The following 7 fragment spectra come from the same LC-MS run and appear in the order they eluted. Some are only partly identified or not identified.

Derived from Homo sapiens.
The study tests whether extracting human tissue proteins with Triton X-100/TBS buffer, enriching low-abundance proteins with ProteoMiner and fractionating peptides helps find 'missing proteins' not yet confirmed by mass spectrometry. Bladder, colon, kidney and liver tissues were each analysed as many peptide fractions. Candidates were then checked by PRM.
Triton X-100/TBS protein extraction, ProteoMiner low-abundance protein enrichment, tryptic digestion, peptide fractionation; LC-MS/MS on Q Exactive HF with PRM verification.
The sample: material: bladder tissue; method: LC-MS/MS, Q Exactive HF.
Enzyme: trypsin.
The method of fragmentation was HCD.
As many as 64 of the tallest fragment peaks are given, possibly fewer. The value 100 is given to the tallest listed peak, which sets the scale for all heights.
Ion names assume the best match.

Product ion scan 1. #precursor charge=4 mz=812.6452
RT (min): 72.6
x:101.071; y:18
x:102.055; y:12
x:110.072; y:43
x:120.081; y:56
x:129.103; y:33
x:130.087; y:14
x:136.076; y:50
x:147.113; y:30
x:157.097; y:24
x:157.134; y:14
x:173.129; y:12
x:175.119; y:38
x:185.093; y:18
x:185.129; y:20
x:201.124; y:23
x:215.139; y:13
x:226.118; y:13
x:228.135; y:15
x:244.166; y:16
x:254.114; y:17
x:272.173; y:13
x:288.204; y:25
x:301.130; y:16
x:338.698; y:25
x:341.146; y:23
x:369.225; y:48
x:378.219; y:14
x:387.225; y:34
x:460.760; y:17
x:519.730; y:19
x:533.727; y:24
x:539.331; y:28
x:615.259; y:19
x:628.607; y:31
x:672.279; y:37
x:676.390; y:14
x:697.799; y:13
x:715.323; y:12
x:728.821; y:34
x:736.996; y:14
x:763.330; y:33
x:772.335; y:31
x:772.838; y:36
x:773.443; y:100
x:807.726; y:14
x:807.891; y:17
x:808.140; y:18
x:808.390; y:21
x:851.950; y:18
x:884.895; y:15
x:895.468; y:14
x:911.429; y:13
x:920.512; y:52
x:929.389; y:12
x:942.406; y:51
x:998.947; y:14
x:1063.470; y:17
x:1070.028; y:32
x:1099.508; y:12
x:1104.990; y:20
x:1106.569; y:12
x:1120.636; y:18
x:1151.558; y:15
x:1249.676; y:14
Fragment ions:
  773.443 y7+
  120.081 immonium F
  920.512 y8+
  136.076 immonium Y
  369.225 y3+
  110.072 immonium H
  175.119 y1+
  387.225 y7++
  539.331 y5+
  338.698 y6++
  157.097 int. SP-CO
  341.146 int. PQD
  201.124 int. IS
  808.390 p-NH3++++
  851.950 y15++
  1120.636 y10+
  808.140 p-H2O++++
  185.093 int. SP
  101.071 immonium Q
  460.760 y8++
  301.130 int. HY
  228.135 int. NI
  895.468 y16++
  676.390 y6+
  1249.676 y11+
  272.173 y2+
  226.118 int. PQ
  102.055 immonium E
  173.129 int. IS-CO
Rank 1: [Acetyl]-HGDQHEGQHYNISPQDLETVFPHGLPPR
How sure: 90%
Other candidates: n/a
Chemical formula: C143H207N43O45
Bonds covered: 11 of 27
From protein: Small ribosomal subunit protein mS29 (DAP3, P51398)
Neutral mass: 3246.552 Da

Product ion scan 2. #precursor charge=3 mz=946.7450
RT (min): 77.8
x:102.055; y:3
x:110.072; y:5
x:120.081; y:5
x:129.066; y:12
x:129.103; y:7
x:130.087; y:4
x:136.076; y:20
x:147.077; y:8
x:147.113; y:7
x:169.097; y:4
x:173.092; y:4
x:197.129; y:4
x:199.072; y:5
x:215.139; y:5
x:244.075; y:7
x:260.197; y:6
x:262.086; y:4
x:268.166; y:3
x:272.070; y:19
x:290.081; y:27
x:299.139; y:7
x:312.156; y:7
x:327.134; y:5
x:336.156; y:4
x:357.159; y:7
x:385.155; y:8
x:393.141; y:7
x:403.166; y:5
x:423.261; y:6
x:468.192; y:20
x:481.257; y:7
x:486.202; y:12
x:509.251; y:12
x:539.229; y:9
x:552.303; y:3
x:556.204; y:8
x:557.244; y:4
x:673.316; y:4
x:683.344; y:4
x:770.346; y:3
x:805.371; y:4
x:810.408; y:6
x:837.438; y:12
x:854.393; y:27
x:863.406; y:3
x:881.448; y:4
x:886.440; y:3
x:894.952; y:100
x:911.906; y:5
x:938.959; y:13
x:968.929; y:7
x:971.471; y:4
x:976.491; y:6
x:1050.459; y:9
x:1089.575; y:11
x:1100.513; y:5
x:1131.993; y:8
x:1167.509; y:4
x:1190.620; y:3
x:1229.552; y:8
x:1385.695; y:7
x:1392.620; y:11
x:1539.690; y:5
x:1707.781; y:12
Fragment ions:
  290.081 b2+
  854.393 y13++
  136.076 immonium Y
  272.070 b2-H2O+
  1707.781 y13+
  486.202 b4-H2O+
  1392.620 y10+
  1050.459 y16++
  1229.552 y9+
  385.155 b3-H2O+
  1131.993 y17++
  556.204 int. YYND
  129.103 y1-H2O+
  147.113 y1+
  393.141 int. YND
  299.139 int. YY-CO
  968.929 y15++
  260.197 y2+
  423.261 y3+
  120.081 immonium F
  215.139 int. LT
  1539.690 y11+
  1100.513 y8+
  327.134 int. YY
  911.906 y14++
  403.166 b3+
  336.156 int. TAY
  971.471 y7+
  173.092 int. TA
  557.244 b5-H2O+
  262.086 a2+
  1167.509 y18++
  169.097 int. PA
  197.129 int. LT-H2O
  683.344 y5+
  130.087 y1-NH3+
  770.346 y11++
  552.303 y4+
  102.055 a1+
Rank 1: EC[Carbamidomethyl]LTAYYNDPAFYEEC[Carbamidomethyl]KMEYLK selected as M+1
How sure: 90%
Other candidates: n/a
Chemical formula: C127H181N27O41S3
Bonds covered: 18 of 21
From protein: COX assembly mitochondrial protein homolog (CMC1, Q7Z7K0)
Neutral mass: 2837.213 Da (M+1 peak)

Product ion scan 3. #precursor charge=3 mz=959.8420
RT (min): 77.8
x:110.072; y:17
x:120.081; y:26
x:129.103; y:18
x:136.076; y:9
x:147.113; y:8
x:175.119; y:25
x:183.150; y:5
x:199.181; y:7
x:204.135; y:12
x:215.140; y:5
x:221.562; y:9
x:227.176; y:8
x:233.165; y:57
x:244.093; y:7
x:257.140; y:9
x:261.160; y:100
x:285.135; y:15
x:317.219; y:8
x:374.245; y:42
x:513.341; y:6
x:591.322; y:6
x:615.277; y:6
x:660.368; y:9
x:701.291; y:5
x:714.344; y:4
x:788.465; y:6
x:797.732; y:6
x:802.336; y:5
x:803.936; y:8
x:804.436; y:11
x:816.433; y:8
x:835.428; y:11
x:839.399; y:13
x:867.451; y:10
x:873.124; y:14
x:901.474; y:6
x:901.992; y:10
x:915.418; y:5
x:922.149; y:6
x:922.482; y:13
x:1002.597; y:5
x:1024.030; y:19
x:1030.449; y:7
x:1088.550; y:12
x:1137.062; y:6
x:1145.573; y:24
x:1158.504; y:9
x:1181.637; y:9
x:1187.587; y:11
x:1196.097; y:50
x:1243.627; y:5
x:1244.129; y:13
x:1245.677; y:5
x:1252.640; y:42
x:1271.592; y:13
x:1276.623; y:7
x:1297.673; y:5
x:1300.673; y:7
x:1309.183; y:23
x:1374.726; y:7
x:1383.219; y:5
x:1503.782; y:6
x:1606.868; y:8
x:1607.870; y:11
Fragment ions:
  261.160 b2+
  233.165 a2+
  1196.097 y20++
  1252.640 y21++
  374.245 b3+
  120.081 immonium F
  175.119 y1+
  1145.573 y19++
  1309.183 y22++
  1024.030 y17++
  873.124 y22+++
  922.482 y23+++ iso1
  1244.129 y21-NH3++
  1088.550 y18++
  835.428 y21+++
  1187.587 y20-NH3++
  660.368 y5+
  816.433 y13++
  227.176 int. IL
  199.181 int. IL-CO
  244.093 int. NE
  1300.673 y22-NH3++
  788.465 y6+
  1503.782 b13+
  1137.062 y19-NH3++
  922.149 y23+++
  215.140 int. LT
  1002.597 y8+
  1245.677 y10+
  1243.627 y21-H2O++
Rank 1: IFILTNEMNGLKEENETLKEEVKR
How sure: 99%
Other candidates: n/a
Chemical formula: C125H209N33O42S
Bonds covered: 14 of 23
From protein: RBBP8 N-terminal-like protein (RBBP8NL, Q8NC74)
Neutral mass: 2876.504 Da

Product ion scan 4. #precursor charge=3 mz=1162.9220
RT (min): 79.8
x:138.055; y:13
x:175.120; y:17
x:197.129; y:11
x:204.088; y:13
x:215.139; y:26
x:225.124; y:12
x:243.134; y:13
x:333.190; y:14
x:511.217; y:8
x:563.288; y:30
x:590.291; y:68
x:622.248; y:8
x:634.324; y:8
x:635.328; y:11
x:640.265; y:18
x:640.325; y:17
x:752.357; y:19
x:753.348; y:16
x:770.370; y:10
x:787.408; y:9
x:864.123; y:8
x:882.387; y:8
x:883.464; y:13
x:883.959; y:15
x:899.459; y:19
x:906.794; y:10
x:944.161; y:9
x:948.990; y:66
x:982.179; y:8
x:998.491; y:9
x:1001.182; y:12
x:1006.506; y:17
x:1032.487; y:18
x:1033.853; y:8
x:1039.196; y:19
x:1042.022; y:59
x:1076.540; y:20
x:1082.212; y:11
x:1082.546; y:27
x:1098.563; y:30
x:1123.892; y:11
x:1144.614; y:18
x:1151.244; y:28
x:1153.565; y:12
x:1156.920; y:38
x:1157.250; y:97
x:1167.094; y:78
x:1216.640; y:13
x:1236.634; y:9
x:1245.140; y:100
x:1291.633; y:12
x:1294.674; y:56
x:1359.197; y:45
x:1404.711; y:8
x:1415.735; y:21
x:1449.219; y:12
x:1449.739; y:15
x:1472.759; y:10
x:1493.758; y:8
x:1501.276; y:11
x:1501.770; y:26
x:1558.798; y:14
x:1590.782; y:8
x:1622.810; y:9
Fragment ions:
  1245.140 y23++
  1157.250 p-NH3+++
  1167.094 y21++
  590.291 y5+
  948.990 y17++
  1042.022 y19++
  1294.674 y24++
  1359.197 y25++
  1156.920 p-H2O+++
  1098.563 y20++
  1082.546 y30+++ iso1
  215.139 a2+
  1501.770 y28++ iso1
  1415.735 y26++
  752.357 b7-H2O+
  1039.196 y29+++
  899.459 y16++
  640.265 b6-NH3+
  1006.506 y18++
  175.120 y1+
  753.348 b7-NH3+
  333.190 y3+
  1216.640 y22++
  243.134 b2+
  225.124 b2-H2O+
  1291.633 b12+
  1501.276 y28++
  1082.212 y30+++
  770.370 b7+
  1472.759 y27++
  998.491 b9+
  787.408 y14++
  1236.634 y23-NH3++
  1622.810 y30++
  1590.782 b15+
  882.387 b8-NH3+
  1404.711 b13+
Rank 1: ELENGNLEVGVHIADVSHFIRPGNALDQESAR
How sure: 99%
Other candidates: n/a
Chemical formula: C149H236N46O51
Bonds covered: 19 of 31
From protein: Exosome complex exonuclease RRP44 (DIS3, Q9Y2L1)
Neutral mass: 3485.744 Da

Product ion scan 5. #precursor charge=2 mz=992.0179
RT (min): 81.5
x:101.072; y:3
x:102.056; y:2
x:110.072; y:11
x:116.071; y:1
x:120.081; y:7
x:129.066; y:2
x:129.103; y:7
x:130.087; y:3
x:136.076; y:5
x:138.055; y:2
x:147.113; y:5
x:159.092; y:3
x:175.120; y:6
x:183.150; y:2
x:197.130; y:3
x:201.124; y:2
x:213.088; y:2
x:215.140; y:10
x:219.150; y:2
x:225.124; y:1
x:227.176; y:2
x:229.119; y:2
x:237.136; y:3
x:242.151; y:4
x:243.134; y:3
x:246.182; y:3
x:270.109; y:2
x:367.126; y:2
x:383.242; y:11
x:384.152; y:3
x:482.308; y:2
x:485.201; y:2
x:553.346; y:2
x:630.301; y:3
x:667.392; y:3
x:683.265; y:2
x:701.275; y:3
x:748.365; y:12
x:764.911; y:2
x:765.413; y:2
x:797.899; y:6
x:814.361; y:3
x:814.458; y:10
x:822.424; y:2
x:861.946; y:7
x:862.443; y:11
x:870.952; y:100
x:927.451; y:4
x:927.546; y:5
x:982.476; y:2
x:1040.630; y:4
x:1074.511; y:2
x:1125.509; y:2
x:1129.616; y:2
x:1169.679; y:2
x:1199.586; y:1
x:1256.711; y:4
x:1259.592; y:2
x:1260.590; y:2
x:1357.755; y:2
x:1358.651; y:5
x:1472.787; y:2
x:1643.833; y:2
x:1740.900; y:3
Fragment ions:
  870.952 y16++
  383.242 y3+
  862.443 y16-NH3++
  110.072 immonium H
  814.458 y7+
  215.140 a2+
  120.081 immonium F
  861.946 y16-H2O++
  129.103 y1-H2O+
  147.113 y1+
  927.546 y8+
  1040.630 y9+
  1256.711 y11+
  243.134 b2+
  384.152 int. PN[Deamidated]GN
  814.361 b8+
  667.392 y6+
  1740.900 y16+
  237.136 int. VH
  246.182 y2+
  130.087 y1-NH3+
  1357.755 y12+
  1643.833 y15+
  482.308 y4+
  485.201 int. PN[Deamidated]GNT
  1169.679 y10+
  213.088 int. PN[Deamidated]
  765.413 y14++ iso1
  270.109 int. PN[Deamidated]G
  553.346 y5+
  822.424 y15++
  764.911 y14++
  227.176 int. LI
  102.056 a1+
  225.124 b2-H2O+
Rank 1: EIPN[Deamidated]GNTSELIFNAVHVK
How sure: 75%
Other candidates: EIPNGN[Deamidated]TSELIFNAVHVK (25%)
The fragments leave the site open.
From protein: Mucosa-associated lymphoid tissue lymphoma translocation protein 1 (MALT1, Q9UDY8)
Neutral mass: 1982.021 Da

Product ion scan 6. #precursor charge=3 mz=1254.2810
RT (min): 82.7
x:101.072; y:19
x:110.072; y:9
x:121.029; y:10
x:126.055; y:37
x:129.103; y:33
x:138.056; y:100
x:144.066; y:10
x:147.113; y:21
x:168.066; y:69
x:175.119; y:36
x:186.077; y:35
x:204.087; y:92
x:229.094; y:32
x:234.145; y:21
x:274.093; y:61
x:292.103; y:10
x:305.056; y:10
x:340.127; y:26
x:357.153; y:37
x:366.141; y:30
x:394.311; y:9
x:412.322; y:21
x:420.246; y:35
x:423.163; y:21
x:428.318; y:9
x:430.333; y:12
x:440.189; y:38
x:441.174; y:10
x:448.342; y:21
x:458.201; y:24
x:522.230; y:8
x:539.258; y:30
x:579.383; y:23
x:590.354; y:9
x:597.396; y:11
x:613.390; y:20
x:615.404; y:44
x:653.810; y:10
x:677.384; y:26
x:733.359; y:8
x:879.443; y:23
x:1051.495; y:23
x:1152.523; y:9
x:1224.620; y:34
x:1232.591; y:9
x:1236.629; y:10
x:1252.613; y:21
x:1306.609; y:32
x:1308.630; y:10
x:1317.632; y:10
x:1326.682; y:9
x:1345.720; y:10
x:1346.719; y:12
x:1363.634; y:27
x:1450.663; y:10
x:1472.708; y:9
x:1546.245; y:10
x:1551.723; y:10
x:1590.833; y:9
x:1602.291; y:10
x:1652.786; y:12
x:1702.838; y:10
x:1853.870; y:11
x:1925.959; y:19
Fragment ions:
  440.189 b4-H2O+
  357.153 b3+
  420.246 y4+
  129.103 y1-H2O+
  229.094 b2+
  1306.609 y14+
  539.258 b5-H2O+
  1363.634 y15+
  677.384 y7+
  340.127 b3-NH3+
  458.201 b4+
  1051.495 y11+
  879.443 y9+
  234.145 y2+
  147.113 y1+
  1252.613 y26++
  101.072 immonium Q
  1602.291 y32++
  653.810 y14++
  1551.723 y17+
  1308.630 y27-NH3++
  1450.663 y16+
  441.174 b4-NH3+
  110.072 immonium H
  590.354 y6+
  1472.708 y30-NH3++
Rank 1: NNQTVLEQSIETTNHVVSITTSGPGTGDSDSGISVSK selected as M+1
How sure: 85%
Other candidates: n/a
Chemical formula: C154H255N45O64
Bonds covered: 16 of 36
From protein: Zinc fingers and homeoboxes protein 2 (ZHX2, Q9Y6X8)
Neutral mass: 3759.821 Da (M+1 peak)

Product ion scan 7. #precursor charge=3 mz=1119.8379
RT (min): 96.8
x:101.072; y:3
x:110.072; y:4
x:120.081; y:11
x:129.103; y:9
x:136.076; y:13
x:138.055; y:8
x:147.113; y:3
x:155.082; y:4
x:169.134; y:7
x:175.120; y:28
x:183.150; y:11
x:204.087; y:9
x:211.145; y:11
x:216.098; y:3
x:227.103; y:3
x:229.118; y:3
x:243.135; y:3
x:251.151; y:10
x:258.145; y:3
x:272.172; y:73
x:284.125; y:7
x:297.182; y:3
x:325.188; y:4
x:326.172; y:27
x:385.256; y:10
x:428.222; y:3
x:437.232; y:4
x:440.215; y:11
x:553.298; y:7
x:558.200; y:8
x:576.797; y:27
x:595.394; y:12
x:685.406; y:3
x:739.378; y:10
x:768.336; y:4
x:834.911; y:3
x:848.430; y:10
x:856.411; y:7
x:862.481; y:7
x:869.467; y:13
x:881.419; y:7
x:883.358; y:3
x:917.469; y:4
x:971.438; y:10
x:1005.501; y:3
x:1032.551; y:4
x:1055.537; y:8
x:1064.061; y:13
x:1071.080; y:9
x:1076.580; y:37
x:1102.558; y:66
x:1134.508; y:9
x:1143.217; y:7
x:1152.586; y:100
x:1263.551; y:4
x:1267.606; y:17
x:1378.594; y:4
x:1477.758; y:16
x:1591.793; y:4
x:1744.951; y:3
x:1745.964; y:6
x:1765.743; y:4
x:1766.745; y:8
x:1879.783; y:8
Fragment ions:
  1152.586 y10+
  272.172 y2+
  175.120 y1+
  576.797 y10++
  326.172 int. PLD
  1267.606 y11+
  1477.758 y13+
  136.076 immonium Y
  869.467 y7+
  595.394 y5+
  440.215 int. DINP
  183.150 int. PL-CO
  120.081 immonium F
  211.145 int. PL
  971.438 b8+
  251.151 b2+
  385.256 y3+
  739.378 y13++
  1134.508 b9+
  558.200 int. PGEC[Carbamidomethyl]N
  1055.537 y9+
  284.125 int. PGE
  856.411 b7+
  1263.551 b10+
  325.188 int. INP
  1591.793 y14+
  437.232 b3+
  155.082 int. PG
  110.072 immonium H
  229.118 int. DI
Rank 1: HLWNGTFDYEN[Deamidated]C[Carbamidomethyl]DINPLDPGEC[Carbamidomethyl]NPLIPR
How sure: 60%
Other candidates: HLWNGTFDYENC[Carbamidomethyl]DINPLDPGEC[Carbamidomethyl]NPLIPR selected as M+1 (35%)
The 1 Da shift has two readings: isotope or deamidation.
From protein: Supervillin (SVIL, O95425)
Neutral mass: 3356.492 Da